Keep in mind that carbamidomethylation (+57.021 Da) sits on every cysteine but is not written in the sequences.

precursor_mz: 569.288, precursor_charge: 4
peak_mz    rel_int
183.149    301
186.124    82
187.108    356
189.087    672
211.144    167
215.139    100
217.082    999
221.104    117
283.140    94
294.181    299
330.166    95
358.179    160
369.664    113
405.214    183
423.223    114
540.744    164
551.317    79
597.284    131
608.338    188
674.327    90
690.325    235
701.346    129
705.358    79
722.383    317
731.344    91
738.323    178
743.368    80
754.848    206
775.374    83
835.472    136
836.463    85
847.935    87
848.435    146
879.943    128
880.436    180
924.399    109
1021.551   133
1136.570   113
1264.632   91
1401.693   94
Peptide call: SVSELPIM[Oxidation]HQDWLNGKEFK - 99%
PTMs: oxidation on M8
Elemental formula: C102H156N26O31S
Cleavages seen: 12 of 18
Neutral mass: 2273.123 Da
Annotated peaks:
  187.108 b2
  294.181 y2
  330.166 internal SEL
  358.179 internal PIM[Oxidation]
  405.214 y3-H2O
  423.223 y3
  551.317 y4
  608.338 y5
  701.346 y11²⁺
  705.358 y6-NH3
  722.383 y6
  738.323 internal PIM[Oxidation]HQD
  835.472 y7
  847.935 y14-CH4SO²⁺
  848.435 y14-CH4SO²⁺ 13C
  879.943 y14²⁺
  1021.551 y8
  1136.570 y9
  1264.632 y10
  1401.693 y11

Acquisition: Protease for the digest: trypsin. Mass spectrometer: Q Exactive. Fragmentation method: HCD.